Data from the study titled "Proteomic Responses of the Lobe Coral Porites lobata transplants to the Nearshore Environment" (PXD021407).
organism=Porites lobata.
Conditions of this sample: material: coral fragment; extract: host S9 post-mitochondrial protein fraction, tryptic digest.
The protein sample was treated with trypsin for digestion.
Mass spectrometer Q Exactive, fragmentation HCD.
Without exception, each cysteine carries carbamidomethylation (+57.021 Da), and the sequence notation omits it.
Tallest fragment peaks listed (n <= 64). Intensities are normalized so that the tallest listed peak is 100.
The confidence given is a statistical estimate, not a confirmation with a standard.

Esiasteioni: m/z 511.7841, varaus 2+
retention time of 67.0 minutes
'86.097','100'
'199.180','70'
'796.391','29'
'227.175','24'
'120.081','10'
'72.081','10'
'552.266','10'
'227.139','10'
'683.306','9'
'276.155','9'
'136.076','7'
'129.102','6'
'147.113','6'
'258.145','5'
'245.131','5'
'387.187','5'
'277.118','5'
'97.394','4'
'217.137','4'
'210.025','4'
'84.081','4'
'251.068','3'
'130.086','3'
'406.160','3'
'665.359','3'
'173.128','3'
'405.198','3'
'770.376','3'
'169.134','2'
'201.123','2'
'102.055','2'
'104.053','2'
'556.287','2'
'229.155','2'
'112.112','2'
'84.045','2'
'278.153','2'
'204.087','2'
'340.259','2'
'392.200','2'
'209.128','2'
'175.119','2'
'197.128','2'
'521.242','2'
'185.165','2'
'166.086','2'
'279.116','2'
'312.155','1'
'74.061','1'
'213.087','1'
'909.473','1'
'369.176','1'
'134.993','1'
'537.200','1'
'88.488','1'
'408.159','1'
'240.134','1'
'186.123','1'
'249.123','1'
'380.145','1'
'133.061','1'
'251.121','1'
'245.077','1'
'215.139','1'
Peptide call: LILMFEEK
Match confidence: near certain
PTMs: none | Elemental formula: C48H79N9O13S | Error: +1.8 ppm | Cleavages seen: 7 of 7 | From protein: EF-hand domain-containing protein (PLOB_00001529, A0ABN8Q2R1) | Protein positions: 122-129 | Species: Porites lobata | Residues whose order the peaks leave open: none
What each peak is:
84.045 imm(E-H2O)
84.081 imm(K-NH3)
86.097 imm(L/I)
102.055 imm(E)
104.053 imm(M)
120.081 imm(F)
129.102 y1-H2O
130.086 y1-NH3
147.113 y1
199.180 a2
217.137 internal LM-CO
227.175 b2
245.131 internal LM
249.123 internal FE-CO
251.121 internal MF-CO
258.145 y2-H2O
276.155 y2
277.118 internal FE
279.116 internal MF
340.259 b3
387.187 y3-H2O
392.200 internal LMF
405.198 y3
406.160 internal FEE
408.159 internal MFE
521.242 internal LMFE
537.200 internal MFEE
552.266 y4
683.306 y5
796.391 y6
909.473 y7